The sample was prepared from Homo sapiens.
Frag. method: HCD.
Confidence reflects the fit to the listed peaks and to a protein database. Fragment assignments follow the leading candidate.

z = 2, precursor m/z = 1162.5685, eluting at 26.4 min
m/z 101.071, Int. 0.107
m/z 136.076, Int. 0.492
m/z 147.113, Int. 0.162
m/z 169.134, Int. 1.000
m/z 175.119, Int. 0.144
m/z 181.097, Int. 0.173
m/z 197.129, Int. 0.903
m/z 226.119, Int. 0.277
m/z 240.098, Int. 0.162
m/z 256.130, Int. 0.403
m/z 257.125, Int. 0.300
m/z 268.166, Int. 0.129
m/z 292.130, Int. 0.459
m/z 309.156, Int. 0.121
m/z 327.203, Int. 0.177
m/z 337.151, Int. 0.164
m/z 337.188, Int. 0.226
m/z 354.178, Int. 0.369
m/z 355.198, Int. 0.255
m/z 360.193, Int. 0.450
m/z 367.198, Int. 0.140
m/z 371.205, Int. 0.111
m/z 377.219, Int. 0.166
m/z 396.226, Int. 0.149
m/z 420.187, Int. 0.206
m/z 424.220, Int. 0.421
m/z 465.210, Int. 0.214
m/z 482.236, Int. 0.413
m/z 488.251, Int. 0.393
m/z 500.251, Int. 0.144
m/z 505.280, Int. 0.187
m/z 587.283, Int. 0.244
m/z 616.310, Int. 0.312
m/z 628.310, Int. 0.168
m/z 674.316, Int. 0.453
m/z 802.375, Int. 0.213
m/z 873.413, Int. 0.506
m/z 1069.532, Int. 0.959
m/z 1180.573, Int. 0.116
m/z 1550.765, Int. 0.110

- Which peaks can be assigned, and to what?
  147.113 = y1 +K | 367.198 = y3 +GY | 424.220 = y4 +G | 587.283 = y5 +Y | 674.316 = y6 +S | 802.375 = y7 +Q | 873.413 = y8 +A | 1069.532 = y10 +PV | 1550.765 = y14 | 256.130 = b3 +SAP | 355.198 = b4 +V | 1180.573 = y11-NH3 | 337.188 = b4-H2O | 500.251 = b5-H2O | 628.310 = b6-H2O | 327.203 = a4 | 169.134 = int. PV-CO | 197.129 = int. PV | 226.119 = int. QP | 257.125 = int. QQ | 268.166 = int. APV | 292.130 = int. YQ | 354.178 = int. QQP | 360.193 = int. PVY | 396.226 = int. QPVA | 420.187 = int. YQQ | 482.236 = int. QQPQ | 488.251 = int. PVYQ | 616.310 = int. PVYQQ | 101.071 = imm. Q | 136.076 = imm. Y

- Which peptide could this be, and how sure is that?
  1. SAPVYQQPQQQPVAQSYGGYK, probability 99%

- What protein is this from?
  LIM and SH3 domain protein 1 (LASP1, Q14847), residues 167 to 187.

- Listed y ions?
  y1, y3, y4, y5, y6, y7, y8, y10 and y14.

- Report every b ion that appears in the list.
  b3 and b4.

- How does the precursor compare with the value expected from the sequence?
  By calculation the m/z is 1162.5689, which means an error of -0.4 ppm.